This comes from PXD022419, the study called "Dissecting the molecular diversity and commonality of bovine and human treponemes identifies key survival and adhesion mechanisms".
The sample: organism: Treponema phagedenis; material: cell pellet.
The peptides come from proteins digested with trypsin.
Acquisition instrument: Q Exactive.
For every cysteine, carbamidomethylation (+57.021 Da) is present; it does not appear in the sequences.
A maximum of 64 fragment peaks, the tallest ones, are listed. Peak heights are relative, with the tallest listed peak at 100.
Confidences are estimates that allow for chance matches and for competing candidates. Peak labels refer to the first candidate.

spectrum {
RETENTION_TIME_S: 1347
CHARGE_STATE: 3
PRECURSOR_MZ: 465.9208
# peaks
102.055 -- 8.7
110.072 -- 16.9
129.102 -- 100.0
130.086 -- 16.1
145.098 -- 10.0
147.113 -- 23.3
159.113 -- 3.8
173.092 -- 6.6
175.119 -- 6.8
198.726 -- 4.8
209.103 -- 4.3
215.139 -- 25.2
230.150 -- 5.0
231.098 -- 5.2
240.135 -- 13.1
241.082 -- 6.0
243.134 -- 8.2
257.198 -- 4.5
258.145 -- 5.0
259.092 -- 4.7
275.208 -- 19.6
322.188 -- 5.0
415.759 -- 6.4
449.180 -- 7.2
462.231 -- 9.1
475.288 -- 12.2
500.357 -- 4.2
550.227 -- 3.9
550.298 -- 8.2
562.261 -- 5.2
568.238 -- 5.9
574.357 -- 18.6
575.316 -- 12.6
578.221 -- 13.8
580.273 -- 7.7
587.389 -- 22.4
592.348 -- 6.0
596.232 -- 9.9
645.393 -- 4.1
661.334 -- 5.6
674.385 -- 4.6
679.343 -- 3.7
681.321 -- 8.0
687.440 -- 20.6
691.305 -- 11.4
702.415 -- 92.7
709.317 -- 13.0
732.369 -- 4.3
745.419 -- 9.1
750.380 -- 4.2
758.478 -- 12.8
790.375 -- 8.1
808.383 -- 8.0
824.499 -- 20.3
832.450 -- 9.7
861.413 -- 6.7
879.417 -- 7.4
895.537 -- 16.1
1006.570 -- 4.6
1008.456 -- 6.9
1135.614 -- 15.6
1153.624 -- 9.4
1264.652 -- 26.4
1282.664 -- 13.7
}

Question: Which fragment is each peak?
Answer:
| m/z | ion |
|---|---|
| 147.11 | y(1) +K |
| 275.21 | y(2) +K |
| 475.29 | y(4) +AE |
| 574.36 | y(5) +V |
| 687.44 | y(6) +L |
| 824.50 | y(7) +H |
| 895.54 | y(8) +A |
| 1153.62 | y(10) +EE |
| 1282.66 | y(11) +E |
| 243.13 | b(2) +IE |
| 709.32 | b(6) |
| 129.10 | y(1)-H2O |
| 130.09 | y(1)-NH3 |
| 257.20 | y(2)-H2O |
| 1006.57 | y(9)-H2O |
| 1135.61 | y(10)-H2O |
| 1264.65 | y(11)-H2O |
| 691.31 | b(6)-H2O |
| 215.14 | a(2) |
| 681.32 | a(6) |
| 322.19 | int AHL |
| 102.06 | imm(E) |
| 110.07 | imm(H) |

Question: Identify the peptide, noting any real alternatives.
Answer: IEEEAHLVAEKK (99%)

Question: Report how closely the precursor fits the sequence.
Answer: The mass error is 0.0 ppm, as the calculated m/z is 465.9208.

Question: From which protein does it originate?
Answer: Ribonuclease Y (rny, A0A0B7GVG2, Treponema phagedenis), residues 169 to 180.

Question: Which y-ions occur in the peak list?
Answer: y1, y2, y4, y5, y6, y7, y8, y10 and y11.

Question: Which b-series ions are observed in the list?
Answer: b2 and b6.